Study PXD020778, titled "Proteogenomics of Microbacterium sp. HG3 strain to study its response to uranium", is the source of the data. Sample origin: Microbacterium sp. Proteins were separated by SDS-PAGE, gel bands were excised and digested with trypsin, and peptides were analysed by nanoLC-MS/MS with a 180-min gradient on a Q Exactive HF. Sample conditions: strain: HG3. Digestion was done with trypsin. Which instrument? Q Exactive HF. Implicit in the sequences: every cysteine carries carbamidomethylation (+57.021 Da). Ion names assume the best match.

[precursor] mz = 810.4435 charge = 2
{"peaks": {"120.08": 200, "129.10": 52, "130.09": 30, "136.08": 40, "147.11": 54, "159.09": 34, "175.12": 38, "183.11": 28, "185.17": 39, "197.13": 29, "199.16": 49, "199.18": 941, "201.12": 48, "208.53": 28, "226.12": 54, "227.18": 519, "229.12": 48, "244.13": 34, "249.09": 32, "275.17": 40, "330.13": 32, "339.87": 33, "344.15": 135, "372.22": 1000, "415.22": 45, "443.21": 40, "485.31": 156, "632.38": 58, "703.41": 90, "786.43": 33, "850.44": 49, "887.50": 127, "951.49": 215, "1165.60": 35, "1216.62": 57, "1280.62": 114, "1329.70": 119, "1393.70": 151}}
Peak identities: y4 372.22, a2 199.18, b2 227.18, y9 951.49, imm F 120.08, y5 485.31, y13 1393.70, int. LDD 344.15, y9-CH4SO 887.50, y13-CH4SO 1329.70, y12 1280.62, y7 703.41, y6 632.38, y12-CH4SO 1216.62, y1 147.11, int. PGA 226.12, y1-H2O 129.10, y8 850.44, y2-NH3 201.12, int. LD 229.12, y3 275.17, int. LDDV 443.21, y11 1165.60, int. TM[Oxidation] 249.09, int. DDV 330.13, y1-NH3 130.09
Potential peptides:
1. LILDDVTM[Oxidation]AFLPGAK, probable, 95%
PTMs: oxidation on M8
Molecular formula: C74H122N16O22S
Mass error: +5.2 ppm
Share of listed intensity explained: 91%
Backbone bonds with an ion: 11 of 14
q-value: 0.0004
Protein: Energy-dependent translational throttle protein EttA (ettA, A0ACD4B1E5)
Residues: 19-33